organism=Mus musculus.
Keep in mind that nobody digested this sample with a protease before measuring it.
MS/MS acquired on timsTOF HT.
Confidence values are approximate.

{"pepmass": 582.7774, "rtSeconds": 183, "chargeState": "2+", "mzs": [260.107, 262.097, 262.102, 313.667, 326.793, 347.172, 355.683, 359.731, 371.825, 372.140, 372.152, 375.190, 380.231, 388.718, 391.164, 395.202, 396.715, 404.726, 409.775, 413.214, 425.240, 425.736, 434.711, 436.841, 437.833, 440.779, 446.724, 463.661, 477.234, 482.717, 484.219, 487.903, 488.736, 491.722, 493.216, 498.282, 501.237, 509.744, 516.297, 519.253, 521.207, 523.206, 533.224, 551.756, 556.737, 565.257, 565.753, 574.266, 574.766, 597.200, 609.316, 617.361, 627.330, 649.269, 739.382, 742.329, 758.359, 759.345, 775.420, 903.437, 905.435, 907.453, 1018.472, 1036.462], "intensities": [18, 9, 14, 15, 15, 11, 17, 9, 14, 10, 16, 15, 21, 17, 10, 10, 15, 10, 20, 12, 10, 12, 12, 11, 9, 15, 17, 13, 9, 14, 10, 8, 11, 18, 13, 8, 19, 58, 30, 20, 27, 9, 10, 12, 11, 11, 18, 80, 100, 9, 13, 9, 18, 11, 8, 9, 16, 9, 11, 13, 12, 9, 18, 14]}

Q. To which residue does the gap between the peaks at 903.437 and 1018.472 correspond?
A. The residue matching the gap of 115.035 is aspartate (D), residue mass 115.027.

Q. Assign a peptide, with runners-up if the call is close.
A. KMKQQMQDQ
How sure: 95%
Close rivals: none close

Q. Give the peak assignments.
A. 262.102 (y2) | 521.207 (y4) | 649.269 (y5) | 1036.462 (y8) | 516.297 (b4) | 903.437 (b7) | 1018.472 (b8) | 509.744 (b8^2) | 372.152 (y3-H2O) | 498.282 (b4-H2O) | 627.330 (b5-NH3) | 758.359 (b6-NH3) | 501.237 (b8-NH3^2) | 574.266 (parent-NH3^2) | 574.766 (parent-NH3^2 13C)